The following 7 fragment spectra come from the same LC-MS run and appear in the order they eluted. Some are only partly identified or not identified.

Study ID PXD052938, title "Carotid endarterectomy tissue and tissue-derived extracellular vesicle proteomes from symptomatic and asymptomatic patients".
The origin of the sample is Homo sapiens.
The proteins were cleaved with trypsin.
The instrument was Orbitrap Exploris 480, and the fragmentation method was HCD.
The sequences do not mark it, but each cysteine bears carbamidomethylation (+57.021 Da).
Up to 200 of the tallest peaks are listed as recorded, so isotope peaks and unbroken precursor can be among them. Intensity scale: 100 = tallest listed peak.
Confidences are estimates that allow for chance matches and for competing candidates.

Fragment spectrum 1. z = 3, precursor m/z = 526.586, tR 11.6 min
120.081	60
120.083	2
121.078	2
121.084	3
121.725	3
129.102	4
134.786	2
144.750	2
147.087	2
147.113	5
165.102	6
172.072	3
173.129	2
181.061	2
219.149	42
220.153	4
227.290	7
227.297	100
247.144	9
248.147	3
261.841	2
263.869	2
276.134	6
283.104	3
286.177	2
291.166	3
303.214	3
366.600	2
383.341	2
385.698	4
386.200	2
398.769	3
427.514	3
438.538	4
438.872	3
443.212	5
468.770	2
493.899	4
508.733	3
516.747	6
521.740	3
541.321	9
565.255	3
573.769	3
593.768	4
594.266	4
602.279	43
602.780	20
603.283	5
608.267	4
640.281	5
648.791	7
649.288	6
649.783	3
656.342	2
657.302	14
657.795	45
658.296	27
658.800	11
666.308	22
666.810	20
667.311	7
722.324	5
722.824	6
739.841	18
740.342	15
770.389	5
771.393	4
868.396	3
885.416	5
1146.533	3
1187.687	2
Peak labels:
* 147.11 = y1 +K
* 303.21 = y2 +R
* 541.32 = y4 +TH
* 656.34 = y5 +D
* 770.39 = y6 +N
* 385.70 = y6(2+)
* 885.42 = y7 +D
* 443.21 = y7(2+)
* 516.75 = y8(2+) +F
* 1146.53 = y9 +N
* 573.77 = y9(2+)
* 602.28 = y10(2+) +G
* 666.31 = y11(2+) +Q
* 739.84 = y12(2+) +F
* 247.14 = b2 +VF
* 129.10 = y1-H2O
* 868.40 = y7-NH3
* 565.26 = y9-NH3(2+)
* 593.77 = y10-NH3(2+)
* 657.30 = y11-H2O(2+)
* 657.80 = y11-NH3(2+)
* 219.15 = a2
* 172.07 = internal GN
* 276.13 = internal FQ
* 120.08 = imm(F)
* 121.08 = imm(F) iso1
* 220.15 = a2 iso1
* 248.15 = b2 iso1
* 386.20 = y6(2+) iso1
* 594.27 = y10-NH3(2+) iso1
* 602.78 = y10(2+) iso1
* 603.28 = y10(2+) iso2
* 658.30 = y11-NH3(2+) iso1
* 658.80 = y11-NH3(2+) iso2
* 666.81 = y11(2+) iso1
* 667.31 = y11(2+) iso2
* 740.34 = y12(2+) iso1
* 771.39 = y6 iso1
Leading candidate: VFQGNFDNDTHRK
Chance of being right: 0.99
PTMs: none | Share of listed intensity explained: 68% | Bonds covered: 11 of 12 | Precursor neutral mass: 1576.736 Da

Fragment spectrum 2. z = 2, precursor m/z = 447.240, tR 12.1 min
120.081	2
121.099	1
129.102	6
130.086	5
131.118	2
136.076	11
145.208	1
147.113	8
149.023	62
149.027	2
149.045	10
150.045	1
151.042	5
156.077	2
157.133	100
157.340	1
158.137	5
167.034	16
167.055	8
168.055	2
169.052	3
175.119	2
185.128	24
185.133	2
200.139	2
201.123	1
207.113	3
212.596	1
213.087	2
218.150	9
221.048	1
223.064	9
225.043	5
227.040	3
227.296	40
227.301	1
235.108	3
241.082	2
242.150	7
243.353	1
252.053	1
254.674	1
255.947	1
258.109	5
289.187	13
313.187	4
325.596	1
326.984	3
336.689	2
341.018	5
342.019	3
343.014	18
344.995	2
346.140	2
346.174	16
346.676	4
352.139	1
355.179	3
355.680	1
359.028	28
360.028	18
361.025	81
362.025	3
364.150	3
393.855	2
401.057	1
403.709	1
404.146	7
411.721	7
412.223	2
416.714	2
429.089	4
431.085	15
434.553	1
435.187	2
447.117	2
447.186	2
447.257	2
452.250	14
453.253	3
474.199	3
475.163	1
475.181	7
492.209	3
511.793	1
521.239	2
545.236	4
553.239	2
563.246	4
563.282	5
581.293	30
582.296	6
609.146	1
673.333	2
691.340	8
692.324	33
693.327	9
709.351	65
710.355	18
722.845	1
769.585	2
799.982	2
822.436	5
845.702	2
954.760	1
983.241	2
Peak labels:
* 147.11 = y1 +K
* 218.15 = y2 +A
* 289.19 = y3 +A
* 452.25 = y4 +Y
* 581.29 = y5 +E
* 709.35 = y6 +Q
* 355.18 = y6(2+)
* 822.44 = y7 +L
* 411.72 = y7(2+)
* 185.13 = b2 +AL
* 313.19 = b3 +Q
* 129.10 = y1-H2O
* 130.09 = y1-NH3
* 200.14 = y2-H2O
* 201.12 = y2-NH3
* 563.28 = y5-H2O
* 691.34 = y6-H2O
* 692.32 = y6-NH3
* 346.17 = y6-H2O(2+)
* 157.13 = a2
* 207.11 = internal YA-CO
* 235.11 = internal YA
* 242.15 = internal LQ
* 258.11 = internal QE
* 346.14 = internal EYA-H2O
* 364.15 = internal EYA
* 435.19 = internal EYAA
* 492.21 = internal QEYA
* 136.08 = imm(Y)
* 158.14 = a2 iso1
* 346.68 = y6-H2O(2+) iso1
* 355.68 = y6(2+) iso1
* 412.22 = y7(2+) iso1
* 453.25 = y4 iso1
* 582.30 = y5 iso1
* 693.33 = y6-NH3 iso1
* 710.36 = y6 iso1
Leading candidate: ALQEYAAK
Chance of being right: 0.99
PTMs: none | Share of listed intensity explained: 51% | Bonds covered: 7 of 7 | Precursor neutral mass: 892.465 Da

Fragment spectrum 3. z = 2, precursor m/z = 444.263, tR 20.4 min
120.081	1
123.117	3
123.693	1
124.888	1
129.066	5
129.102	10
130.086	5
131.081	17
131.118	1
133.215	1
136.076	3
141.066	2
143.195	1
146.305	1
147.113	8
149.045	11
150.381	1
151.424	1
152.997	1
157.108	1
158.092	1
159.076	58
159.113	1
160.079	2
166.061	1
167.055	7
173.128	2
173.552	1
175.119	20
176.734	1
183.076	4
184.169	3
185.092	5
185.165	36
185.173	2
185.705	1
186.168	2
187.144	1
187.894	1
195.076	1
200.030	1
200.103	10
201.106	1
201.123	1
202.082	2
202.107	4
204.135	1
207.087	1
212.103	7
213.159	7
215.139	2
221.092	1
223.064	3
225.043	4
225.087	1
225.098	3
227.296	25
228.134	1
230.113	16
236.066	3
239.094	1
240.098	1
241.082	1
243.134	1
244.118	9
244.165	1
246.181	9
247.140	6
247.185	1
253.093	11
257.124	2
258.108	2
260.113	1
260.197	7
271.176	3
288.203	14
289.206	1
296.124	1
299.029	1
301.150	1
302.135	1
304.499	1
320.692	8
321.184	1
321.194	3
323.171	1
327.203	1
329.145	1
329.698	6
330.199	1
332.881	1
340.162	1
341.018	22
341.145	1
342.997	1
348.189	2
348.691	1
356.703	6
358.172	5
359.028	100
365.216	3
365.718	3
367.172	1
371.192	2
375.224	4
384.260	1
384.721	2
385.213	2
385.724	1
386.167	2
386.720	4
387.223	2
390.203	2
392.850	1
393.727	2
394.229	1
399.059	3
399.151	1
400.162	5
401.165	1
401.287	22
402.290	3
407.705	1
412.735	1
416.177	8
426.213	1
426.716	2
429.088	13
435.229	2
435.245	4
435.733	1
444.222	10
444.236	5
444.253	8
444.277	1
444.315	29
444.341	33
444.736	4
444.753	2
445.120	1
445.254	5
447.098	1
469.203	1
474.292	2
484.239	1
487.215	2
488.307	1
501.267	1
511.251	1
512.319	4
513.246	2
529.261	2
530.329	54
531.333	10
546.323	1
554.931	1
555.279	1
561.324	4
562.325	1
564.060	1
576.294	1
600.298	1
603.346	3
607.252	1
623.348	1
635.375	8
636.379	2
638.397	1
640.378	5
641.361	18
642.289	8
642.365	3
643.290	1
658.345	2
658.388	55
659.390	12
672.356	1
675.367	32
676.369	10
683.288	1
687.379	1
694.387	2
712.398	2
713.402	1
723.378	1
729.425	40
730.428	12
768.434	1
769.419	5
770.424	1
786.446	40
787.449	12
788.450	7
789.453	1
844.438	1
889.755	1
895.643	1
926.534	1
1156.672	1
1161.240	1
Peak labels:
* 147.11 = y1 +K
* 260.20 = y2 +I
* 375.22 = y3 +D
* 474.29 = y4 +V
* 561.32 = y5 +S
* 675.37 = y6 +N
* 213.16 = b2 +VI
* 327.20 = b3 +N
* 129.10 = y1-H2O
* 130.09 = y1-NH3
* 658.35 = y6-NH3
* 185.17 = a2
* 186.17 = a2 iso1
* 562.33 = y5 iso1
* 676.37 = y6 iso1
Leading candidate: VINSVDIK
Chance of being right: 0.90
PTMs: none | Share of listed intensity explained: 12% | Bonds covered: 6 of 7 | Precursor neutral mass: 886.511 Da
Another precursor seems to contribute: TGAQELLR (2+, m/z 444.25): b2 159.08, y1 175.12, b3 230.11, y2 288.20, b4 358.17, y3 401.29, b5 487.22, y4 530.33, b6 600.30, y5 658.39, y6 729.43, y7 786.45

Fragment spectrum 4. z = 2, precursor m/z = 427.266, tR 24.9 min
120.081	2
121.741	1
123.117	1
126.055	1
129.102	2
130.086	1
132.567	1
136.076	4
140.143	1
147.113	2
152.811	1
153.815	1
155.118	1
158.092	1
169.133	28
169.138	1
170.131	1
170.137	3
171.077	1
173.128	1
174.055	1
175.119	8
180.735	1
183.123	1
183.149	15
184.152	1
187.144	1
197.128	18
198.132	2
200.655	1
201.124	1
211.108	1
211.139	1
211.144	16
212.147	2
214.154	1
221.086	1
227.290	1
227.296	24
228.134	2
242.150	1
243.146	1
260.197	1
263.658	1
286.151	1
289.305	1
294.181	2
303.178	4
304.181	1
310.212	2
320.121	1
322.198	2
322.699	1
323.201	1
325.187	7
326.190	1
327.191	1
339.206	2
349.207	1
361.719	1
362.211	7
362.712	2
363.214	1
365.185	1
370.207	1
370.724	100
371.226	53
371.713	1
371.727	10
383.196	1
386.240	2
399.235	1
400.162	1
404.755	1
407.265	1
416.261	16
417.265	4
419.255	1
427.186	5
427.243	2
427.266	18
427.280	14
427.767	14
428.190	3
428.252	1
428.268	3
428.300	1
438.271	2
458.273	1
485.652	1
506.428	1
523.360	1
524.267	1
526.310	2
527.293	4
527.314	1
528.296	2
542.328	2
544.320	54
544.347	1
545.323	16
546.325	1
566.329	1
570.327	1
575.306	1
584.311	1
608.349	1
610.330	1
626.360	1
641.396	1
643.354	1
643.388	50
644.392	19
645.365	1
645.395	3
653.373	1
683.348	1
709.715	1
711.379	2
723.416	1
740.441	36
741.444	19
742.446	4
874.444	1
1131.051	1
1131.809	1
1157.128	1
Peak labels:
* 175.12 = y1 +R
* 303.18 = y2 +Q
* 416.26 = y3 +L
* 544.32 = y4 +Q
* 643.39 = y5 +V
* 322.20 = y5(2+)
* 740.44 = y6 +P
* 370.72 = y6(2+)
* 211.14 = b2 +LP
* 310.21 = b3 +V
* 438.27 = b4 +Q
* 158.09 = y1-NH3
* 286.15 = y2-NH3
* 399.24 = y3-NH3
* 526.31 = y4-H2O
* 527.29 = y4-NH3
* 626.36 = y5-NH3
* 723.42 = y6-NH3
* 362.21 = y6-NH3(2+)
* 183.15 = a2
* 427.27 = parent(2+)
* 169.13 = internal PV-CO
* 197.13 = internal PV
* 214.15 = internal QL-CO
* 228.13 = internal VQ
* 242.15 = internal QL
* 325.19 = internal PVQ
* 370.21 = internal QLQ
* 566.33 = internal PVQLQ
* 170.14 = internal PV-CO iso1
* 184.15 = a2 iso1
* 198.13 = internal PV iso1
* 212.15 = b2 iso1
* 304.18 = y2 iso1
* 326.19 = internal PVQ iso1
* 362.71 = y6-NH3(2+) iso1
* 363.21 = y6-NH3(2+) iso2
* 371.23 = y6(2+) iso1
* 371.73 = y6(2+) iso2
* 417.27 = y3 iso1
* 427.77 = parent(2+) iso1
* 428.27 = parent(2+) iso2
* 527.31 = y4-H2O iso1
* 528.30 = y4-NH3 iso1
* 545.32 = y4 iso1
* 546.33 = y4 iso2
* 644.39 = y5 iso1
* 645.40 = y5 iso2
* 741.44 = y6 iso1
* 742.45 = y6 iso2
Leading candidate: LPVQLQR
Chance of being right: 0.85
Runners-up: IPVQLQR, probability 0.10
I/L variants: identical fragment masses.
PTMs: none | Share of listed intensity explained: 82% | Bonds covered: 6 of 6 | Precursor neutral mass: 852.517 Da

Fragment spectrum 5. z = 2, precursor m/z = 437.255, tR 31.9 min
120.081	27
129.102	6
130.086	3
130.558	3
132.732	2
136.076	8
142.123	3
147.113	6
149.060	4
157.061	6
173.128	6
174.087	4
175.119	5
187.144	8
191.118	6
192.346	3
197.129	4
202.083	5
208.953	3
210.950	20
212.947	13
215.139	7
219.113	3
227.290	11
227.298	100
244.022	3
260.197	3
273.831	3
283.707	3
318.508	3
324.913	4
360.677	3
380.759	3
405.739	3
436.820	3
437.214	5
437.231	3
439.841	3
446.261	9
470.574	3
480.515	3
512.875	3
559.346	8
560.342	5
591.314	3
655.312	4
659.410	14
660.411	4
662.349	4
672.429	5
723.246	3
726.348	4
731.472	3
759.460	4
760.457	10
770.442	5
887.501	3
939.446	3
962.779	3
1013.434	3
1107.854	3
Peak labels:
* 147.11 = y1 +K
* 446.26 = y4 +GLE
* 559.35 = y5 +L
* 672.43 = y6 +L
* 759.46 = y7 +S
* 202.08 = b2 +NS
* 129.10 = y1-H2O
* 130.09 = y1-NH3
* 174.09 = a2
Leading candidate: NSLLGLEK
Chance of being right: 0.90
PTMs: none | Share of listed intensity explained: 12% | Bonds covered: 5 of 7 | Precursor neutral mass: 872.495 Da

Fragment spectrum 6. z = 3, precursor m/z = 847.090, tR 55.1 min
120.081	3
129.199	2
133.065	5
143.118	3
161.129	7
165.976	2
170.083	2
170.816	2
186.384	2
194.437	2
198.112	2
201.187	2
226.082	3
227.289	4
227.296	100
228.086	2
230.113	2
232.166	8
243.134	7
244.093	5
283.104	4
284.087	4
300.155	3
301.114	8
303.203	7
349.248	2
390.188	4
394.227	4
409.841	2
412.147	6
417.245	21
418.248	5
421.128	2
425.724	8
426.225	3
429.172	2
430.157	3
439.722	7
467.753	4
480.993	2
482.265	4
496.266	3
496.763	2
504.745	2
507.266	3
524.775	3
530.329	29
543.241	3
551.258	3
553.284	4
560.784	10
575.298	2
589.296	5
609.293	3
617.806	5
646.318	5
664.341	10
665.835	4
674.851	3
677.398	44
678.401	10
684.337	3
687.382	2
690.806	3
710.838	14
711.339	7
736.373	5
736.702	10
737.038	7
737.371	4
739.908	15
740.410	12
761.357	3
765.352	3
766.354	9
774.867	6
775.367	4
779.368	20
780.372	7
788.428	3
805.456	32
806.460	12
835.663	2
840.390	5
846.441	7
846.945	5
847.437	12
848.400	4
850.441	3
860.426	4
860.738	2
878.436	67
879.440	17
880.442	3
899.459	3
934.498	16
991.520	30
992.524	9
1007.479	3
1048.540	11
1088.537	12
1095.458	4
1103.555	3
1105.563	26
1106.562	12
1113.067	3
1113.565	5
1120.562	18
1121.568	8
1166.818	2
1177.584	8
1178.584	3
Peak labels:
* 878.44 = y8
* 439.72 = y8(2+)
* 991.52 = y9 +L
* 496.27 = y9(2+)
* 1048.54 = y10 +G
* 524.78 = y10(2+)
* 860.43 = y16(2+)
* 710.84 = b12(2+)
* 774.87 = b14(2+) +AG
* 609.29 = b10-H2O(2+)
* 766.35 = b14-NH3(2+)
* 300.16 = internal GLE
* 120.08 = imm(F)
* 711.34 = b12(2+) iso1
* 775.37 = b14(2+) iso1
* 879.44 = y8 iso1
* 880.44 = y8 iso2
* 992.52 = y9 iso1
Leading candidate: [Acetyl]-MLVETGFCRVGQAGLELLSSSDK
Chance of being right: 0.60
Precursor neutral mass: 2538.248 Da

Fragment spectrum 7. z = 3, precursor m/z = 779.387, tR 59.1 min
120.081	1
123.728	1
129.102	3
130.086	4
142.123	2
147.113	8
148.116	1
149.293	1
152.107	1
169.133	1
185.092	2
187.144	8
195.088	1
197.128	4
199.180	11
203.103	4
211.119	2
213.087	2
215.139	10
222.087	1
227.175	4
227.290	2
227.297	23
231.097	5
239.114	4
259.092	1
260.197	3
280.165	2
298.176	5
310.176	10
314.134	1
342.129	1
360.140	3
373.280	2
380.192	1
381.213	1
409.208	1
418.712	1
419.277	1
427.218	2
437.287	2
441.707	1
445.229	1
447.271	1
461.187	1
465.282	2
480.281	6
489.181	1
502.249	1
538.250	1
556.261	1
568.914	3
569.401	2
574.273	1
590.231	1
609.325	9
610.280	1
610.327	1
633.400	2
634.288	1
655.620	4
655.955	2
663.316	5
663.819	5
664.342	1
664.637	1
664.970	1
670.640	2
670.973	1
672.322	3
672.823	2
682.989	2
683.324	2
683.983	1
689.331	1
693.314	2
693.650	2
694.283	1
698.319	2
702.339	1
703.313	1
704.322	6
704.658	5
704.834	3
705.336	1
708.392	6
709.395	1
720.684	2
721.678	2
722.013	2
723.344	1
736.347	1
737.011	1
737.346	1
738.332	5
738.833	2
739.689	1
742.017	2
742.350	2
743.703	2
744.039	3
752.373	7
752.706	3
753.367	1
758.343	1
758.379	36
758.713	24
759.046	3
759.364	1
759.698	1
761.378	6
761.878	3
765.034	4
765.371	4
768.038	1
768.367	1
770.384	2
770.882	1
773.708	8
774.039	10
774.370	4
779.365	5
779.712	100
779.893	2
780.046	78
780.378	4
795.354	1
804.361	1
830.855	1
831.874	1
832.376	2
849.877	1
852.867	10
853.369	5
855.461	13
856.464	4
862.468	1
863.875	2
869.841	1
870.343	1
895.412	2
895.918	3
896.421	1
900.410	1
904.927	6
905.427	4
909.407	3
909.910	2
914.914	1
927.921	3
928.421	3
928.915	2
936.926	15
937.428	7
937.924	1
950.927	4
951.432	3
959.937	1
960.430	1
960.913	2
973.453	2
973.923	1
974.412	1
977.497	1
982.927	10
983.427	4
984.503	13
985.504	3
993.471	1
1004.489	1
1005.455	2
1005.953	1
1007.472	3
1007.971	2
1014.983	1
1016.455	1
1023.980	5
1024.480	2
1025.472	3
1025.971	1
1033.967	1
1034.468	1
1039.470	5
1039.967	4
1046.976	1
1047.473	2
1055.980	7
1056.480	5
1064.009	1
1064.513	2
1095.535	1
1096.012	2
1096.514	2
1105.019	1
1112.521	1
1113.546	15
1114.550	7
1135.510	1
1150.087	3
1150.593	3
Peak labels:
* 147.11 = y1 +K
* 862.47 = y7
* 977.50 = y8 +D
* 761.38 = y12(2+)
* 231.10 = b2 +ET
* 360.14 = b3 +E
* 461.19 = b4 +T
* 574.27 = b5 +L
* 702.34 = b7 +GA
* 1095.54 = b19(2+)
* 129.10 = y1-H2O
* 130.09 = y1-NH3
* 610.28 = y10-NH3(2+)
* 752.37 = y12-H2O(2+)
* 213.09 = b2-H2O
* 342.13 = b3-H2O
* 556.26 = b5-H2O
* 203.10 = a2
* 773.71 = parent-NH3(3+)
* 148.12 = y1 iso1
* 761.88 = y12(2+) iso1
* 774.04 = parent-NH3(3+) iso1
* 774.37 = parent-NH3(3+) iso2
Leading candidate: ETETLGALREMQDKVLDMEK
Chance of being right: 0.60
Precursor neutral mass: 2335.139 Da